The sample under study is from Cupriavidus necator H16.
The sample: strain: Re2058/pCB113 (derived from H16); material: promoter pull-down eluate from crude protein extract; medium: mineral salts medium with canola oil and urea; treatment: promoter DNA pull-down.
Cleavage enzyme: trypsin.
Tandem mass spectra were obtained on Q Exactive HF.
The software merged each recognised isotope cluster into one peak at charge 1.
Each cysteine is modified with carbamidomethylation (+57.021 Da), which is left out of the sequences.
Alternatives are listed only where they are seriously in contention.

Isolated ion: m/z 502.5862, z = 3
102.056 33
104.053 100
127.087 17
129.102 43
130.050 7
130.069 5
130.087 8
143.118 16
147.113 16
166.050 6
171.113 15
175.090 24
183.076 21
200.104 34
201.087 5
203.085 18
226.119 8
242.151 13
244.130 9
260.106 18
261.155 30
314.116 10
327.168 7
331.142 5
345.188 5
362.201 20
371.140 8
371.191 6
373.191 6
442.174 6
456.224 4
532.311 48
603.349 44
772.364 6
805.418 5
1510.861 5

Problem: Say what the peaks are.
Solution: 147.113 y_1 +K; 261.155 y_2 +N; 362.201 y_3 +T; 532.311 y_5 +GL; 603.349 y_6 +A; 805.418 y_8 +AM; 200.104 b_2 +AQ; 331.142 b_3 +M; 772.364 b_8; 129.102 y_1-H2O; 130.087 y_1-NH3; 244.130 y_2-NH3; 183.076 b_2-NH3; 314.116 b_3-NH3; 442.174 b_5-NH3; 143.118 internal GL-CO; 171.113 internal GL; 175.090 internal MA-CO; 201.087 internal EA; 203.085 internal MA; 242.151 internal AGL; 260.106 internal QM; 371.191 internal AGLE; 373.191 internal MAGL; 102.056 E immonium; 104.053 M immonium

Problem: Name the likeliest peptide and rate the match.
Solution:
1. AQMAGLEAMAGLTNK | 99%

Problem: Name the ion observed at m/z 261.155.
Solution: m/z 261.155 = y_2; the last 2 residues (NK), charge 1+.

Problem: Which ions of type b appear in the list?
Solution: b2, b3 and b8.

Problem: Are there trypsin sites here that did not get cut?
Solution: Count: 0.

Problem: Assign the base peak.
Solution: m/z 104.053 is M immonium: the immonium ion of methionine.